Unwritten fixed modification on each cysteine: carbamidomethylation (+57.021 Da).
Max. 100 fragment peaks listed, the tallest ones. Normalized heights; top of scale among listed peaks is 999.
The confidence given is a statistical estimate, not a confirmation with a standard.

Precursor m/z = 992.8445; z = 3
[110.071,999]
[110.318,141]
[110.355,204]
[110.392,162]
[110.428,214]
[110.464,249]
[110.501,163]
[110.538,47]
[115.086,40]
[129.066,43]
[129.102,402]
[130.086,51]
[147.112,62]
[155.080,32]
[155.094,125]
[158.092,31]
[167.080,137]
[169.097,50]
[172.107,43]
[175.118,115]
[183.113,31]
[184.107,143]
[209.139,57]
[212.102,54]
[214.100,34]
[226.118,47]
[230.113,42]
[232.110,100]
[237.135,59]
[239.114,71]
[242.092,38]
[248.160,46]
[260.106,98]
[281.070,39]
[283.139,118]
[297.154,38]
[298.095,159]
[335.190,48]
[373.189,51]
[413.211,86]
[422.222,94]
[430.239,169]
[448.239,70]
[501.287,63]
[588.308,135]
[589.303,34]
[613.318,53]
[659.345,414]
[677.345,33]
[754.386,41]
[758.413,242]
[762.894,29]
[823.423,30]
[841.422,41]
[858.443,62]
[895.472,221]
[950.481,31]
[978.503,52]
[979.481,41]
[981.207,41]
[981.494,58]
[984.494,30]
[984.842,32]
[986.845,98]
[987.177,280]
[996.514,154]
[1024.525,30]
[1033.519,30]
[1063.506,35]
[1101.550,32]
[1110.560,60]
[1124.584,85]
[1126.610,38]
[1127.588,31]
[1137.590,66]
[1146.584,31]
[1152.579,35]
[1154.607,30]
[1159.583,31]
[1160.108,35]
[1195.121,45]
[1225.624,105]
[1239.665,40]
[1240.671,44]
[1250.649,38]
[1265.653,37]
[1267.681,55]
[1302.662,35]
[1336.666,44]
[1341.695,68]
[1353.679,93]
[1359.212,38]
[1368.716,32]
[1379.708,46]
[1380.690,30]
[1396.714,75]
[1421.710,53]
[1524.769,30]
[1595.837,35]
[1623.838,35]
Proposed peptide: QMLSEIRPQAIEQVQTQTHVASAPASR
P(correct): 0.99
Other possibilities: n/a
Monoisotopic mass: 2975.5247 Da; Precursor error: -4.4 ppm; Bonds covered: 17 of 26; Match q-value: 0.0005; Protein's organism: Homo sapiens; Measured neutral mass: 2975.512 Da; Termini: one end was not made by the enzyme
Peak annotations: 175.118 is y1, 430.239 is y4, 588.308 is y6, 659.345 is y7, 758.413 is y8, 895.472 is y9, 448.239 is y9++, 996.514 is y10, 1124.584 is y11, 1225.624 is y12, 613.318 is y12++, 1353.679 is y13, 677.345 is y13++, 1302.662 is y24++, 1359.212 is y25++, 260.106 is b2, 373.189 is b3, 858.443 is b7, 1154.607 is b10, 1267.681 is b11, 1396.714 is b12, 1524.769 is b13, 762.894 is b13++, 1623.838 is b14, 1159.583 is b20++, 1195.121 is b21++, 158.092 is y1-NH3, 413.211 is y4-NH3, 978.503 is y10-H2O, 979.481 is y10-NH3, 1336.666 is y13-NH3, 242.092 is b2-H2O, 841.422 is b7-NH3, 1250.649 is b11-NH3, 1379.708 is b12-NH3, 754.386 is b13-NH3++, 1101.550 is b19-NH3++, 1265.653 is b23-NH3++, 232.110 is a2, 986.845 is precursor-H2O+++, 987.177 is precursor-NH3+++, 169.097 is internal-AP, 209.139 is internal-HV-CO, 212.102 is internal-QT-H2O, 226.118 is internal-PQ, 230.113 is internal-QT, 237.135 is internal-HV, 239.114 is internal-TH, 297.154 is internal-PQA, 110.071 is immonium H

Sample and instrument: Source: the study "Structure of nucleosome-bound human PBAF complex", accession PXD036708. The material is from Homo sapiens. Proteolytic enzyme: trypsin. The measurements used Q Exactive as the mass spectrometer and HCD for fragmentation.